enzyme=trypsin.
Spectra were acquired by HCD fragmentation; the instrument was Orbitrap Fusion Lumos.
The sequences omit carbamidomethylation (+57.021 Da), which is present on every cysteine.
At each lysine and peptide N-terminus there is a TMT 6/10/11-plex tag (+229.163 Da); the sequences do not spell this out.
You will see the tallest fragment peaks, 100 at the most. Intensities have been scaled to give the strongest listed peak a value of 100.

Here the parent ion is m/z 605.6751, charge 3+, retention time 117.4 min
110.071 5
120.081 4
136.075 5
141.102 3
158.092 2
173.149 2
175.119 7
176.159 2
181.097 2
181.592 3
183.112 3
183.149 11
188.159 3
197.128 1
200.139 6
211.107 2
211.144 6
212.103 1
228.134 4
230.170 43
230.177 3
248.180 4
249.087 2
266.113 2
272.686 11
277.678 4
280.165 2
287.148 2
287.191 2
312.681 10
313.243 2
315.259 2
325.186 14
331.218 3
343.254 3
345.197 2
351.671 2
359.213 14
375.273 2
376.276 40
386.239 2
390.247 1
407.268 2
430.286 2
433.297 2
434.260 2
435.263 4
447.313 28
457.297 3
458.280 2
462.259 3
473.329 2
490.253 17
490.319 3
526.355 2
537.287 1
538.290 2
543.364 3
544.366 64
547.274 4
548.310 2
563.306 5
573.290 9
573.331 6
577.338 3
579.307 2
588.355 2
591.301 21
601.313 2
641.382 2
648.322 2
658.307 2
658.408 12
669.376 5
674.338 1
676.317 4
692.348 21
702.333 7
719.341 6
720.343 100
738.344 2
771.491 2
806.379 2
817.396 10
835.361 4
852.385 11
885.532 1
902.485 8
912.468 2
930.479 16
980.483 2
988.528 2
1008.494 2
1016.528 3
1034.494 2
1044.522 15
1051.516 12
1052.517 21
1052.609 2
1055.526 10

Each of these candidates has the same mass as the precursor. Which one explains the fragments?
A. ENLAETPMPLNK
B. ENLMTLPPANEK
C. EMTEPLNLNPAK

Best fit: C
b and y ions matched in the spectrum: 3 for A, 2 for B and 14 for C.

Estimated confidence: 0.99
Matched peaks:
| m/z | ion |
|---|---|
| 376.276 | y1 |
| 447.313 | y2 |
| 544.366 | y3 |
| 272.686 | y3++ |
| 658.408 | y4 |
| 771.491 | y5 |
| 885.532 | y6 |
| 359.213 | b1 |
| 490.253 | b2 |
| 591.301 | b3 |
| 720.343 | b4 |
| 817.396 | b5 |
| 930.479 | b6 |
| 1044.522 | b7 |
| 430.286 | y2-NH3 |
| 526.355 | y3-H2O |
| 641.382 | y4-NH3 |
| 573.290 | b3-H2O |
| 702.333 | b4-H2O |
| 912.468 | b6-H2O |
| 331.218 | a1 |
| 462.259 | a2 |
| 563.306 | a3 |
| 692.348 | a4 |
| 902.485 | a6 |
| 1016.528 | a7 |
| 183.149 | internal PL-CO |
| 200.139 | internal LN-CO |
| 211.144 | internal PL |
| 212.103 | internal NP |
| 228.134 | internal LN |
| 325.186 | internal PLN |
| 230.170 | cleaved tag |